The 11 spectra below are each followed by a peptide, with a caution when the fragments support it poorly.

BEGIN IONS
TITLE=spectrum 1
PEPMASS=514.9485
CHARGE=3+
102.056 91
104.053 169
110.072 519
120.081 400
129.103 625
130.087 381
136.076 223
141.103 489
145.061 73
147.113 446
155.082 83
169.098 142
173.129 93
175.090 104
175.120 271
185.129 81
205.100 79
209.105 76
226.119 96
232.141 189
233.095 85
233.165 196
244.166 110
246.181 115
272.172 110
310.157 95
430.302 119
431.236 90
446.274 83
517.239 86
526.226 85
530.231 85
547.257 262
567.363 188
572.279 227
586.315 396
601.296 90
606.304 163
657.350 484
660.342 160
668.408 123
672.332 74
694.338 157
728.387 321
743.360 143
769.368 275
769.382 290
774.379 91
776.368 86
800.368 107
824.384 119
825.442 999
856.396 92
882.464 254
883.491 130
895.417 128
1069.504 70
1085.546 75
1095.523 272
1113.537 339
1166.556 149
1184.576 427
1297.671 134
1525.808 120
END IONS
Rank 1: KTM[+57.0215]EINTTHAIVK (prob. 0.30) or K[+57.0215]TMEINTTHAIVK (prob. 0.25) or KTME[+57.0215]INTTHAIVK (prob. 0.20)
Positional isomers that this scan does not fully resolve.
Explained peaks (top candidate): 129.103 is y1-H2O, 110.072 is imm(H), 657.350 is y11++, 147.113 is y1, 1184.576 is b10, 130.087 is y1-NH3, 1113.537 is b9, 1095.523 is b9-H2O, 547.257 is b4, 567.363 is y5, 104.053 is imm(M), 660.342 is b5, 1166.556 is b10-H2O, 1297.671 is b11, 883.491 is y8, 668.408 is y6, 430.302 is y4, 246.181 is y2, 774.379 is b6, 102.056 is imm(E), 530.231 is b4-NH3, 1085.546 is a9

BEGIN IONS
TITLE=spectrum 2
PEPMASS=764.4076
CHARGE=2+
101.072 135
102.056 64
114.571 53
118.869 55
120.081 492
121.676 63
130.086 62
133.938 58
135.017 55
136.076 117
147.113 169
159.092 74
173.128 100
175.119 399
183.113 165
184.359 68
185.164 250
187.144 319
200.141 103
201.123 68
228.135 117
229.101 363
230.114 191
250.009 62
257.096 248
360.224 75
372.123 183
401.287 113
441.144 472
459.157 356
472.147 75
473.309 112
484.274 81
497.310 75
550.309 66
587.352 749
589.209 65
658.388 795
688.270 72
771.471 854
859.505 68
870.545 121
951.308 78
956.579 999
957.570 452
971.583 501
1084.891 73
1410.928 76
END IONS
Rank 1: C[+39.9949]LDSIPSTVVINVK (prob. 0.75)
Explained peaks: 956.579 is y9, 441.144 is b4-H2O, 229.101 is a2, 459.157 is b4, 257.096 is b2, 372.123 is b3, 147.113 is y1, 473.309 is y4, 484.274 is internal-PSTVV, 360.224 is y3, 130.086 is y1-NH3

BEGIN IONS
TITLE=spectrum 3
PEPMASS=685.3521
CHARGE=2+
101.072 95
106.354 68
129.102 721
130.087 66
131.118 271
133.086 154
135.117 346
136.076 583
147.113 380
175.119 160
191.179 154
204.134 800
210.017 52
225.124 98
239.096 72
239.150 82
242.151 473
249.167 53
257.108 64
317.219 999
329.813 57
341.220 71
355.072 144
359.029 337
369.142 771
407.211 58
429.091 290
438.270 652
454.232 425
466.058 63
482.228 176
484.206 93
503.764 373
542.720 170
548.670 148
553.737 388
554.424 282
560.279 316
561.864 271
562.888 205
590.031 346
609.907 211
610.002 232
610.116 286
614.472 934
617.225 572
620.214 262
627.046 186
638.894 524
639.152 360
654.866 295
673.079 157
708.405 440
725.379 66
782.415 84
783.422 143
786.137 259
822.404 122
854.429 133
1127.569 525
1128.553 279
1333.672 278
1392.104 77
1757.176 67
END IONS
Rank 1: LQSSVESEAPPPK isolated at M+1 (prob. 0.75)
Explained peaks: 129.102 is y1-H2O, 438.270 is y4, 1127.569 is y11, 242.151 is b2, 147.113 is y1, 854.429 is y8, 225.124 is b2-NH3, 101.072 is imm(Q), 341.220 is y3, 725.379 is y7, 130.087 is y1-NH3

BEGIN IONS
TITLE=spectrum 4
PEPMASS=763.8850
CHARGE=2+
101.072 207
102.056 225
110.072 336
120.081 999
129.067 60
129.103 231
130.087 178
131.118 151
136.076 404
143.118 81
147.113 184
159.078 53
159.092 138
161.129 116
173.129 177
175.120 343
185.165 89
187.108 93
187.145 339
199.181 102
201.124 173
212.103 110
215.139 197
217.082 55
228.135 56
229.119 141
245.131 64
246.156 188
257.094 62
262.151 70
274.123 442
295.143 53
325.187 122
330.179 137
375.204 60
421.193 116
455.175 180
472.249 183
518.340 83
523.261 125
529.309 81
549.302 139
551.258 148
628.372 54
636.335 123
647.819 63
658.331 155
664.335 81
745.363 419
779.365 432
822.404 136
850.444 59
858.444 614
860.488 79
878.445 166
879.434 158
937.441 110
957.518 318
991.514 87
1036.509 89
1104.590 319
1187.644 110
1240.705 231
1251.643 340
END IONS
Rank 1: IC[+57.0215]FFVLSWPEAR isolated at M+2 (prob. 0.90)
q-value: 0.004 | Source protein: Nucleoside-diphosphate kinase (Tb10.6k15.3460, Q38AP0) | Organism: Trypanosoma brucei
Explained peaks: 120.081 is imm(F), 858.444 is y7, 274.123 is b2, 745.363 is y6, 175.120 is y1, 1251.643 is y10, 1104.590 is y9, 957.518 is y8, 102.056 is imm(E), 246.156 is y2, 472.249 is y4, 455.175 is internal-C[+57.0215]FF, 658.331 is y5, 159.092 is imm(W), 421.193 is b3, 375.204 is y3

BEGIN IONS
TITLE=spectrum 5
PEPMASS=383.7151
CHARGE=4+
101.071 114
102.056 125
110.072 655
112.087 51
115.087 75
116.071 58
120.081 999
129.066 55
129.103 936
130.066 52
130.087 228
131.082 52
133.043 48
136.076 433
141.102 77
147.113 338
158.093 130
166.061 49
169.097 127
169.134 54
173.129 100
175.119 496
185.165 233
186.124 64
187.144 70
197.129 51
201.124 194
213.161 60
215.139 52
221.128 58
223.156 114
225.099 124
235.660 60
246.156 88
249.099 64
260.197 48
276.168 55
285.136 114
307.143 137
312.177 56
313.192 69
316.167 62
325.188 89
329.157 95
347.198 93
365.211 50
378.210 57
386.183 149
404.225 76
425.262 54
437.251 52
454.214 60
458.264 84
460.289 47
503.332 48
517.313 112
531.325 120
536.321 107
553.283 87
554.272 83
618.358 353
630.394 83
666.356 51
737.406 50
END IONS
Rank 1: VKPAFFSHSALTAR (prob. 0.99)
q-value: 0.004 | Source protein: Sec16 Sec23-binding domain-containing protein (Tb03.28C22.610, Q57WC1) | Organism: Trypanosoma brucei
Explained peaks: 120.081 is imm(F), 110.072 is imm(H), 175.119 is y1, 618.358 is y6, 158.093 is y1-NH3, 531.325 is y5, 246.156 is y2, 316.167 is internal-PAF, 378.210 is y7++, 112.087 is imm(R-NH3), 737.406 is y7-H2O, 460.289 is y4

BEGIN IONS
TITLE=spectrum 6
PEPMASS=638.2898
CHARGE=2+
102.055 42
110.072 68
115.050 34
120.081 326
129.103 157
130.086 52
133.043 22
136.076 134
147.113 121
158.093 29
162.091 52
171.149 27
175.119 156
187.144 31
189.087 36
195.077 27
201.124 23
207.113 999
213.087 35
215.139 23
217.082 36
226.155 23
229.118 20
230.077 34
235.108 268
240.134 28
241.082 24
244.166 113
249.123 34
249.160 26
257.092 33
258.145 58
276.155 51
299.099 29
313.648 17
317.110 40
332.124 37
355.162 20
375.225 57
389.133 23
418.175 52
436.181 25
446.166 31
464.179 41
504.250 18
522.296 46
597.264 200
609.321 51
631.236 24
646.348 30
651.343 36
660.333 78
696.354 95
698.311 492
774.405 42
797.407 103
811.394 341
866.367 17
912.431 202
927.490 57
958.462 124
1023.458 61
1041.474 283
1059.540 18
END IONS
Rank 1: GGDSFITGSYDR isolated at M+1 (prob. 0.99)
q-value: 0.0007 | Source protein: Dynein assembly factor with WD repeat domains 1 (Tb08.29H22.320, Q57W14) | Organism: Trypanosoma brucei
Explained peaks: 698.311 is y6, 811.394 is y7, 120.081 is imm(F), 597.264 is y5, 175.119 is y1, 136.076 is imm(Y), 958.462 is y8, 464.179 is b5, 317.110 is b4, 230.077 is b3, 115.050 is b2, 446.166 is b5-H2O, 158.093 is y1-NH3, 299.099 is b4-H2O, 436.181 is y3-NH3

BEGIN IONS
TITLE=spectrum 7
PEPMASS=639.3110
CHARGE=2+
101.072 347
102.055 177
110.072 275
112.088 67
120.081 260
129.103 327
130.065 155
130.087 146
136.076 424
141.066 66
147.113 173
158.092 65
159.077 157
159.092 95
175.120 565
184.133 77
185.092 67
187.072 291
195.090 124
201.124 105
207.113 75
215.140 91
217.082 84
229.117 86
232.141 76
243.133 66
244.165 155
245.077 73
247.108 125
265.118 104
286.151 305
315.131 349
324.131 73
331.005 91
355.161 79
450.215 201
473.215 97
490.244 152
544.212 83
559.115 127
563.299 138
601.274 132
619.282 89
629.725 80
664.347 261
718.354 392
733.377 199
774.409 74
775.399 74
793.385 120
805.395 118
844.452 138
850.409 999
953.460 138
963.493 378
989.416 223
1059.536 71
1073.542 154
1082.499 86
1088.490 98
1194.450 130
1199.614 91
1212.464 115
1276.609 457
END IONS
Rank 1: GEQLGETLGMSR (prob. 0.99)
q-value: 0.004 | Source protein: Bifunctional ligase/repressor BirA (birA, P06709) | Organism: Escherichia coli
Explained peaks: 850.409 is y8, 175.120 is y1, 963.493 is y9, 315.131 is b3, 101.072 is imm(Q), 187.072 is b2, 664.347 is y6, 450.215 is y4, 102.055 is imm(E), 159.077 is a2, 1073.542 is y10-H2O, 563.299 is y5, 793.385 is y7, 112.088 is imm(R-NH3), 158.092 is y1-NH3

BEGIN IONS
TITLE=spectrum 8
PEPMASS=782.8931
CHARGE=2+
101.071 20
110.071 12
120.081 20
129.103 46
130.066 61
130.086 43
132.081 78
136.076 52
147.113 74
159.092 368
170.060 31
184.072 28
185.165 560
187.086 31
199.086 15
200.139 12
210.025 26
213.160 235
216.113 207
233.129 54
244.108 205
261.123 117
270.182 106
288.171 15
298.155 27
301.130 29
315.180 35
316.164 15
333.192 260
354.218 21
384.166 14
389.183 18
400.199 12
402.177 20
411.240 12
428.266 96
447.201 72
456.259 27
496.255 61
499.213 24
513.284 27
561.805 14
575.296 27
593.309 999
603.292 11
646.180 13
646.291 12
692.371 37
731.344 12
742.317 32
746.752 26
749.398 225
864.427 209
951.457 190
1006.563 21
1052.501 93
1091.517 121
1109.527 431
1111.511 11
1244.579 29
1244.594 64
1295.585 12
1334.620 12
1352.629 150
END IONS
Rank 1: LVGWGTSN[+0.9840]GVPYWK (prob. 0.99)
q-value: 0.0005 | Source protein: Cysteine peptidase C (CPC) (Tb06.3D8.230, D6XHE1) | Organism: Trypanosoma brucei
Explained peaks: 593.309 is y4, 185.165 is a2, 1109.527 is y10, 159.092 is imm(W), 333.192 is y2, 213.160 is b2, 749.398 is y6, 864.427 is y7, 216.113 is internal-GW-CO, 244.108 is internal-GW, 951.457 is y8, 1352.629 is y12, 1091.517 is y10-H2O, 261.123 is internal-PY, 270.182 is b3, 428.266 is a4, 1052.501 is y9, 147.113 is y1, 447.201 is internal-PYW, 496.255 is y3, 233.129 is internal-PY-CO, 136.076 is imm(Y), 129.103 is y1-H2O, 130.086 is y1-NH3, 692.371 is y5, 315.180 is y2-H2O, 301.130 is internal-GWG, 456.259 is b4, 513.284 is b5, 575.296 is y4-H2O, 402.177 is internal-GWGT, 316.164 is y2-NH3, 1334.620 is y12-H2O, 400.199 is internal-VGWG

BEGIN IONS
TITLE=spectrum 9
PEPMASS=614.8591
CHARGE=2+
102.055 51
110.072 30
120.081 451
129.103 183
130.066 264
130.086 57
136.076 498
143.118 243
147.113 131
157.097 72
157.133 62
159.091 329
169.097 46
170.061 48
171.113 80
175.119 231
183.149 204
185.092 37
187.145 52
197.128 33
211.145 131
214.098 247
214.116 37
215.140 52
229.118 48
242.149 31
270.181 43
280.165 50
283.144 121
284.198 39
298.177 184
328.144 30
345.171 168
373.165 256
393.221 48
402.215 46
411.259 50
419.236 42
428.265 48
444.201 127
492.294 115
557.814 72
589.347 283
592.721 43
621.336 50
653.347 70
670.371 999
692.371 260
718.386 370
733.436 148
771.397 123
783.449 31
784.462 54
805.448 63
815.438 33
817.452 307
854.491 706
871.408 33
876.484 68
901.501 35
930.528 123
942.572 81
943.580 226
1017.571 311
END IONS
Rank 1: LPSLVEGLPFR isolated at M+1 (prob. 0.99)
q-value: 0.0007 | Source protein: Peroxin/Ferlin domain-containing protein (Tb08.26E13.190, Q57X24) | Organism: Trypanosoma brucei
Explained peaks: 120.081 is imm(F), 718.386 is y6, 1017.571 is y9, 817.452 is y7, 589.347 is y5, 175.119 is y1, 183.149 is a2, 298.177 is b3, 211.145 is b2, 930.528 is y8, 557.814 is y10++, 102.055 is imm(E), 411.259 is b4, 280.165 is b3-H2O, 402.215 is y3-NH3, 270.181 is a3, 419.236 is y3

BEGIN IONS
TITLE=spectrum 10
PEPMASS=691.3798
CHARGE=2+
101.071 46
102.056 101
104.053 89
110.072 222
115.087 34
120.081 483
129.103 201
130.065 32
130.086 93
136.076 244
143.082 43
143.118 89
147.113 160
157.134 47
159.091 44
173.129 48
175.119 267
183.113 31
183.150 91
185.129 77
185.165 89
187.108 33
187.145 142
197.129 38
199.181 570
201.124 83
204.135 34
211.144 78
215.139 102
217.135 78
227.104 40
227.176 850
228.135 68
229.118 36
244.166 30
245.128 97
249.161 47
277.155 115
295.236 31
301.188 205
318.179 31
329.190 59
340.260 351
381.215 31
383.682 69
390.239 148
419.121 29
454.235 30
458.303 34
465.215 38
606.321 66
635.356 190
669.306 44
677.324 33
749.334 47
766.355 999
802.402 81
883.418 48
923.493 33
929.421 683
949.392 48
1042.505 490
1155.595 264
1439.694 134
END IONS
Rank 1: LLILYPMT[+27.9949]FSR (prob. 0.55) or LLILYPMTFS[+27.9949]R (prob. 0.30)
Positional isomers that this scan does not fully resolve.
Source protein: Amidinotransferase (Tb04.2L9.440, Q581V1) | Organism: Trypanosoma brucei
Explained peaks (top candidate): 766.355 is y6, 227.176 is b2, 929.421 is y7, 199.181 is a2, 1042.505 is y8, 120.081 is imm(F), 340.260 is b3, 175.119 is y1, 1155.595 is y9, 136.076 is imm(Y), 390.239 is internal-ILY, 277.155 is internal-LY, 104.053 is imm(M), 383.682 is y6++, 749.334 is y6-NH3, 249.161 is internal-LY-CO, 669.306 is y5, 465.215 is y7++

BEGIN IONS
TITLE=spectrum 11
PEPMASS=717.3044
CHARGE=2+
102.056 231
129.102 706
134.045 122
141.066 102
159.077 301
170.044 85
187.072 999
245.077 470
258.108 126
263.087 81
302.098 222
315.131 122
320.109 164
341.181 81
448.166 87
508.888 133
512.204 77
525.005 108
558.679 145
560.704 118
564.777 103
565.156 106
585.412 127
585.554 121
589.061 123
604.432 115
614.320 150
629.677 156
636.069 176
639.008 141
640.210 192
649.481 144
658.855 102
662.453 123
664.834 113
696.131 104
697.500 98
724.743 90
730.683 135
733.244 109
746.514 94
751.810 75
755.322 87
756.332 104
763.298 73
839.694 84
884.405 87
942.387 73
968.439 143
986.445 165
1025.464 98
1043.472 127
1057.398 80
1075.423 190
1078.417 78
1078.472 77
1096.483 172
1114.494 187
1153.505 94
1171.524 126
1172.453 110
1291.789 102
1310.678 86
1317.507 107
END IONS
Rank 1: ETKPETGGGEGAGED (prob. 0.90)
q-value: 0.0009 | Source protein: Sodium stibogluconate resistance protein (Tb07.27E10.660, Q57ZF5) | Organism: Trypanosoma brucei
Explained peaks: 245.077 is y2-H2O, 102.056 is a1, 302.098 is y3-H2O, 1075.423 is y12, 1114.494 is b12, 1096.483 is b12-H2O, 986.445 is b10, 320.109 is y3, 968.439 is b10-H2O, 1043.472 is b11, 1171.524 is b13, 258.108 is internal-EGA, 134.045 is y1, 315.131 is internal-GEGA, 1025.464 is b11-H2O, 1153.505 is b13-H2O, 448.166 is y5, 341.181 is b3-H2O, 263.087 is y2, 1057.398 is y12-H2O

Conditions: Species of origin: Trypanosoma brucei. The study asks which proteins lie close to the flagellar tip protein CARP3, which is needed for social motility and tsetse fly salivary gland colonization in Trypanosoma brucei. Digestion was done with trypsin. Instrument | Q Exactive. These are deconvoluted peaks, so an ion of higher charge, the precursor included, can appear at its 1+ m/z.